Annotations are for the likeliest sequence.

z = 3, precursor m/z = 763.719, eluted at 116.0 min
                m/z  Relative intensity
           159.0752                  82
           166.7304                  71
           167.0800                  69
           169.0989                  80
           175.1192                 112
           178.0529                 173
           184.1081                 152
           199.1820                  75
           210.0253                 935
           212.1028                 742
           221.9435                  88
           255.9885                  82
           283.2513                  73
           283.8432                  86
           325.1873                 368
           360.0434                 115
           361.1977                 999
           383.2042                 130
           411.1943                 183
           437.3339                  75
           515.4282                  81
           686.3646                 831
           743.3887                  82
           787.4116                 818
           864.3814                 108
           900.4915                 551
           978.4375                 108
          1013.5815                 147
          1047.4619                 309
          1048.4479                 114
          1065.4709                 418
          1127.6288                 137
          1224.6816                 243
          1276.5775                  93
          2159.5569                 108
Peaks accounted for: 175.12 (y1 +R), 361.20 (y2 +W), 686.36 (y5 +PLD), 787.41 (y6 +T), 900.49 (y7 +L), 1013.58 (y8 +L), 1127.63 (y9 +N), 1224.68 (y10 +P), 411.19 (b4), 864.38 (b10), 978.44 (b12 +GG), 1065.47 (b13 +S), 1276.58 (b15 +PN), 169.10 (b2-18), 1047.46 (b13-18), 1048.45 (b13-17), 383.20 (a4), 184.11 (int PN-28), 212.10 (int PN), 325.19 (int PNL)
Leading candidate: VSSHPAGGGNGGSPNLLTPLDWR
Est. probability: 0.99
Monoisotopic mass: 2288.1298 Da | Order not shown by the fragments: V1-H4, P5-N10, P19-D21

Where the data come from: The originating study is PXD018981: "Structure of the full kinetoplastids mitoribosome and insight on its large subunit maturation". Organisms in this study: Leishmania tarentolae and Trypanosoma cruzi cruzi. Proteins precipitated in cold ammonium acetate/methanol, digested with trypsin, analysed by nanoLC-MS/MS on a Q Exactive Plus with EASY-nanoLC 1000, label-free. Cleaved with trypsin.